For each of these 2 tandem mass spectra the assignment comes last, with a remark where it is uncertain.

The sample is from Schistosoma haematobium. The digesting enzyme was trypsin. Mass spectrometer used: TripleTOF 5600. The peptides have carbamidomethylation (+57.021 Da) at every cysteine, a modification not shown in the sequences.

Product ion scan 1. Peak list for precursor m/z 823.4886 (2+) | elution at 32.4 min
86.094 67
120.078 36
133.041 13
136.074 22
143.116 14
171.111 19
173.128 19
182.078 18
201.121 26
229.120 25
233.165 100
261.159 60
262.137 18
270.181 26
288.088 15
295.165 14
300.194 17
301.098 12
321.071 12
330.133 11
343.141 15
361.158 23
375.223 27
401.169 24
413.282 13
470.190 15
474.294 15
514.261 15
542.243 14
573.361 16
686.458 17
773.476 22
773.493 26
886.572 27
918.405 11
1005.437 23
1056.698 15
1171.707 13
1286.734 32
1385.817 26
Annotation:
imm. L/I 86.094
internal GL-CO 143.116
internal GL 171.111
internal IS-CO 173.128
internal IS 201.121
internal LD 229.120
a2 233.165
b2 261.159
y2 262.137
internal DDG 288.088
internal SLV 300.194
internal VDD 330.133
y3 375.223
internal DDGL 401.169
internal ISLV 413.282
y4 474.294
y5 573.361
y6 686.458
y7 773.476
y8 886.572
y10 1056.698
y11 1171.707
y12 1286.734
y13 1385.817
Plausible peptides:
- IFVDDGLISLVVLDK - 0.50
- IFVDDGLLSLVVLDK - 0.50
The sequence fits with Ile and with Leu.

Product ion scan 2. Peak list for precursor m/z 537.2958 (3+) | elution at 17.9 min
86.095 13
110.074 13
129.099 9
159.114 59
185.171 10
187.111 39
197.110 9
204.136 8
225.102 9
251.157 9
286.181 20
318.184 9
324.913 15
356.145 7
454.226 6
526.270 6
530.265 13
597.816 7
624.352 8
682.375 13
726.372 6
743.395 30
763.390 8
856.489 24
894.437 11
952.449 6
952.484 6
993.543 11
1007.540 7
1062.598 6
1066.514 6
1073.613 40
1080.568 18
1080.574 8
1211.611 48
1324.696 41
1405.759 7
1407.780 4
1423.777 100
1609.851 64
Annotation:
imm. L/I 86.095
imm. H 110.074
a2 159.114
b2 187.111
internal SH-CO 197.110
internal SH 225.102
internal HL 251.157
b3 286.181
y3 318.184
internal MSH 356.145
y5 530.265
y7-NH3 726.372
y7 743.395
y8 856.489
y9 993.543
b10-H2O 1062.598
y10 1080.568
y11 1211.611
y12 1324.696
y13-H2O 1405.759
y13 1423.777
Plausible peptides:
- SVVLMSHLGRPDGNK - 0.99
Matched intensity: 67%